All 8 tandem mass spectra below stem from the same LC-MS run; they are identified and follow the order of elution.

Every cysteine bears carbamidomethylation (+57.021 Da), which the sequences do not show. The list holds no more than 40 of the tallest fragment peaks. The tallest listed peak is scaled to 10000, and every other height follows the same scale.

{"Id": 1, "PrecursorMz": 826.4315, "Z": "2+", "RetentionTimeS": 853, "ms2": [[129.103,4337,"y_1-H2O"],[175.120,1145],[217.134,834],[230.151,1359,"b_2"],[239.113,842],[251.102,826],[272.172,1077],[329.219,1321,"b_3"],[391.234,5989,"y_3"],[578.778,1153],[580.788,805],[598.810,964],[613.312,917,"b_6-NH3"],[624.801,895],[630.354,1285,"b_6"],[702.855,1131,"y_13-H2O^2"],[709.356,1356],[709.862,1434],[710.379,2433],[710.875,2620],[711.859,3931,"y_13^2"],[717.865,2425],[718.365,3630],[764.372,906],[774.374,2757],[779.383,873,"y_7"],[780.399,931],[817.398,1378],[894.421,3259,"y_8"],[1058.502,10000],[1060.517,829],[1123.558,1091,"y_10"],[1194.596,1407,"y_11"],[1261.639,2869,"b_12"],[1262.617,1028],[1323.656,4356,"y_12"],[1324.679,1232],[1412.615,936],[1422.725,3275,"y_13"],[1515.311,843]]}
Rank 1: TKVEATKN[+0.9840]ETSAPFK - very strong
PTMs: deamidation on N8
Chemical formula: C72H118N18O26
Calculated mass: 1650.8465 Da
Protein match: Bifunctional glutamate/proline--tRNA ligase (EPRS1, P07814)
Order taken from the database: T1-K2, E9-A12, P13-K15

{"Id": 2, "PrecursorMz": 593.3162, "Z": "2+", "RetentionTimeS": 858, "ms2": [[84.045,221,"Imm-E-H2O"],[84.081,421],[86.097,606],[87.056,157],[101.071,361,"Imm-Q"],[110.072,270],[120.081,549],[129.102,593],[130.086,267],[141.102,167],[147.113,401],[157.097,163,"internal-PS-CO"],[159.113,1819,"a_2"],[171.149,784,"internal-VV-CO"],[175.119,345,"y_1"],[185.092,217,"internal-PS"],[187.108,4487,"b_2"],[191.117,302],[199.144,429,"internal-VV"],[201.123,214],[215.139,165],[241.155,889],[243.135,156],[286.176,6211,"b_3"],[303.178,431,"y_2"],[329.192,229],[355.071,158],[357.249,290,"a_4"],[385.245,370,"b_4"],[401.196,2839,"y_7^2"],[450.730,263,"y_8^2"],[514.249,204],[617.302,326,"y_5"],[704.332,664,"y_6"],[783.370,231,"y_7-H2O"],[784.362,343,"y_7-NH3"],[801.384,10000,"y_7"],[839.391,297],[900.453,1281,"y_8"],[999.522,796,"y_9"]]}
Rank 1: SVVVPSGQEQR - very strong
PTMs: none
Chemical formula: C49H84N16O18
Calculated mass: 1184.6149 Da
Order taken from the database: S1-V2, G7-E9

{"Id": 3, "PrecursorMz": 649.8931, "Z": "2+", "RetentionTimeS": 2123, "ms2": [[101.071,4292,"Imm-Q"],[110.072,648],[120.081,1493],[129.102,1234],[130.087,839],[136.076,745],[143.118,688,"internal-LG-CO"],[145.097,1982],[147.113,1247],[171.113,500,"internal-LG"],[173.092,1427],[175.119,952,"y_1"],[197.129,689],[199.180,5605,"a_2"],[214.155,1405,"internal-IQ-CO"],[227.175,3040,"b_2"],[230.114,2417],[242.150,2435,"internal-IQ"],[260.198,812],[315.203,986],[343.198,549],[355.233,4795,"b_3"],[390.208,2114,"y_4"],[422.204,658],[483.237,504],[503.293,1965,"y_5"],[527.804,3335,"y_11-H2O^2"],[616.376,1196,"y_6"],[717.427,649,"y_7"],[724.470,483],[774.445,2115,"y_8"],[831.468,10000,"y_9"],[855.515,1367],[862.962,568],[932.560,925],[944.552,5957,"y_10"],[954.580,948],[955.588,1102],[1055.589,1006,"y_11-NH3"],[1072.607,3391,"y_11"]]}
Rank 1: IIQLGGTIIGSAR - very strong
PTMs: none
Chemical formula: C57H103N17O17
Calculated mass: 1297.7718 Da
Protein match: ATP-dependent 6-phosphofructokinase, liver type (PFKL, P17858)
Order taken from the database: G10-A12

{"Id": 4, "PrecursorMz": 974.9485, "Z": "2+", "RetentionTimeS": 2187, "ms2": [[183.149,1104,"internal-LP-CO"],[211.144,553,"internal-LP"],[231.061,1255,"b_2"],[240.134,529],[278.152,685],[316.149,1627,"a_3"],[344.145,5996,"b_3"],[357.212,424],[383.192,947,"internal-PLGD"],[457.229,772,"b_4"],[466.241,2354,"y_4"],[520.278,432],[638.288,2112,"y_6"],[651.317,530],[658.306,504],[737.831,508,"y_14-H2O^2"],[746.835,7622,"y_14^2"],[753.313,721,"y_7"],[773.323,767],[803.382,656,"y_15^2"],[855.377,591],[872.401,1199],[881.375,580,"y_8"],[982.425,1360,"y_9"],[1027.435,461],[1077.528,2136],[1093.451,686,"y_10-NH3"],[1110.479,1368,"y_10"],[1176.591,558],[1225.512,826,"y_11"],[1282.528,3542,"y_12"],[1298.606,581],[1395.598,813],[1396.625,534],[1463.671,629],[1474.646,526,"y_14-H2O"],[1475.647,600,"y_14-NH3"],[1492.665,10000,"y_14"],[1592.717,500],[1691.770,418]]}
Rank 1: DDLLPLGDQTQDGDFGSR - very strong
PTMs: none
Chemical formula: C81H125N23O33
Calculated mass: 1947.8810 Da
Protein match: U4/U6.U5 tri-snRNP-associated protein 1 (SART1, O43290)
Order taken from the database: P5-L6, G13-D14, F15-R18

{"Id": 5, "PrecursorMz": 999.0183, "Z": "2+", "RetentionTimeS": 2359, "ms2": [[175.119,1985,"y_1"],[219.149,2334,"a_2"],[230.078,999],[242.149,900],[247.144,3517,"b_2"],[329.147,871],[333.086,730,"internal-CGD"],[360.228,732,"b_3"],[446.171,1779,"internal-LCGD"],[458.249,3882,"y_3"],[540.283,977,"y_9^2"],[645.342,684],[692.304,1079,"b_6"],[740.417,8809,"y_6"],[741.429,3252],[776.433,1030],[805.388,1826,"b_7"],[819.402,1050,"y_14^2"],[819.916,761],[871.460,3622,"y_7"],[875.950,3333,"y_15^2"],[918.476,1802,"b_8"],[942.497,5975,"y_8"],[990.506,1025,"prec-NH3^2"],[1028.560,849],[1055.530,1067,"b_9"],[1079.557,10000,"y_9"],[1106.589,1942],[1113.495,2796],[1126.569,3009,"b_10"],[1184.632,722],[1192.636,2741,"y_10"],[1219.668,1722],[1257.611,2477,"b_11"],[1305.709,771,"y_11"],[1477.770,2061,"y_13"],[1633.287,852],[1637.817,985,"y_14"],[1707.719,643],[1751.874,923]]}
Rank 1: FVLCGDLIHAMPGKPWR - very strong
PTMs: only the fixed ones
Chemical formula: C92H141N25O21S2
Calculated mass: 1996.0175 Da
Protein match: Serine/threonine-protein phosphatase CPPED1 (CPPED1, Q9BRF8)
Order taken from the database: F1-V2, G5-D6, P12-K14, P15-W16

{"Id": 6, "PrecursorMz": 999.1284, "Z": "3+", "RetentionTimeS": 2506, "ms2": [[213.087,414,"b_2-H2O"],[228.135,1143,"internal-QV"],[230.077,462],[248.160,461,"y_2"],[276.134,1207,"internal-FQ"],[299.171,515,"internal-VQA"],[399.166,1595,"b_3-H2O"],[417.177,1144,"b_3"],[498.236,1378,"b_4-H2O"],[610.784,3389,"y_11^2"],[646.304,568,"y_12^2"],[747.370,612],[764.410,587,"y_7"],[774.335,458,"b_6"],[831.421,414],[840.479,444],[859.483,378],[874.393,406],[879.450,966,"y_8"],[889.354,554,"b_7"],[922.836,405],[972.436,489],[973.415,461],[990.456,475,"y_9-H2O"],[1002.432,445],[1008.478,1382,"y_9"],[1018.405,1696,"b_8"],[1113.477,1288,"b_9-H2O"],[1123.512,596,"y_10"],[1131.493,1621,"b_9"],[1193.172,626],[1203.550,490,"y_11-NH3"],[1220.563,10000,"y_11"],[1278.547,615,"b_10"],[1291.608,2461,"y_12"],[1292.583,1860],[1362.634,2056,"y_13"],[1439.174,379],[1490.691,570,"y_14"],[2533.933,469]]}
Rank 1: ETWVEEDELFQVQAAPDEDSTTNITK - very strong
PTMs: none
Chemical formula: C129H195N31O51
Calculated mass: 2994.3618 Da
Protein match: Telomeric repeat-binding factor 2 (TERF2, Q15554)
Order taken from the database: E1-W3, V4-E6, Q11-V12, S20-I24, T25-K26

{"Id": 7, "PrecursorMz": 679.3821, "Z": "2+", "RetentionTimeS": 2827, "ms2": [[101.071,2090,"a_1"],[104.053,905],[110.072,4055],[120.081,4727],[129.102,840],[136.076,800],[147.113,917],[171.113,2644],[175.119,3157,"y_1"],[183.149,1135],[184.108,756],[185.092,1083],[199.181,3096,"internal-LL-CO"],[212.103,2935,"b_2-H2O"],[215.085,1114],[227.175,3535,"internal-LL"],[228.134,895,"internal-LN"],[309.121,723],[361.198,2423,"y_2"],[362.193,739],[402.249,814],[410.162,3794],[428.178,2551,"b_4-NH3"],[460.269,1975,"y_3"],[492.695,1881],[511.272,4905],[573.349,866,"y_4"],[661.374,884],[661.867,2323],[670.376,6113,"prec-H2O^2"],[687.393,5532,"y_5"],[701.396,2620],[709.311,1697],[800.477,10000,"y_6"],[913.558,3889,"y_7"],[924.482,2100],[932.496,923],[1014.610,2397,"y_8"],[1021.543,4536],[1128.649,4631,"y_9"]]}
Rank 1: QTNTLLNLVWR - very strong
PTMs: none
Chemical formula: C61H100N18O17
Calculated mass: 1356.7514 Da
Protein match: Ubiquitin-protein ligase E3C (UBE3C, Q15386)
Order taken from the database: Q1-T2

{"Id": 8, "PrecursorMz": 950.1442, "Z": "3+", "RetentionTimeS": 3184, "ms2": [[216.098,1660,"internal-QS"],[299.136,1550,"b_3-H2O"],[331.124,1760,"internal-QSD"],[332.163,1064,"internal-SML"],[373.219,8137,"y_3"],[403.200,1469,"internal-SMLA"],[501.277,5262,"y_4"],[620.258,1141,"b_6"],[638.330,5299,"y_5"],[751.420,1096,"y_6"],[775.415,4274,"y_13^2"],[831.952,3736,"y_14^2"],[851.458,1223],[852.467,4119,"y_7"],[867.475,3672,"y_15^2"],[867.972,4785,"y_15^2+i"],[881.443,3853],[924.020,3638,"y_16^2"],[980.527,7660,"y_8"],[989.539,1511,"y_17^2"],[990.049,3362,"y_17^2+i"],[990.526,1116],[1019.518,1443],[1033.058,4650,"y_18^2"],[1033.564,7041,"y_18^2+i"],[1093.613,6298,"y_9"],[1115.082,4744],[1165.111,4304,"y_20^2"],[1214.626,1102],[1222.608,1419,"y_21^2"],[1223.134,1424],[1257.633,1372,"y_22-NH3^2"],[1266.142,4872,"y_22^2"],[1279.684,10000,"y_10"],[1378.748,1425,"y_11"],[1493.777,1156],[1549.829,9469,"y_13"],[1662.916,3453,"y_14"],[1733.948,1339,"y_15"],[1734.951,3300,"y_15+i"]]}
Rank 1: STQSDTYSMLALGNVWLQTLHQPTR at M+1 - strong
PTMs: none
Chemical formula: C124H195N35O40S
Calculated mass: 2846.4021 Da
Protein match: RNA polymerase-associated protein CTR9 homolog (CTR9, Q6PD62)
Order taken from the database: S1-Q3, G13-N14, P23-R25

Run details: Source species: Homo sapiens. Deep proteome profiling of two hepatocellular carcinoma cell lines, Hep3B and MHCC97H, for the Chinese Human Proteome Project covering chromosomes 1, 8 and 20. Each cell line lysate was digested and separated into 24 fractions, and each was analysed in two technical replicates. Recorded for this sample: run type: fraction series; strain: Hep3B; material: cells; health: hepatocellular carcinoma; method: Q Exactive, data-dependent LC-MS/MS; fraction: fraction 20. Fragment ions were generated by HCD.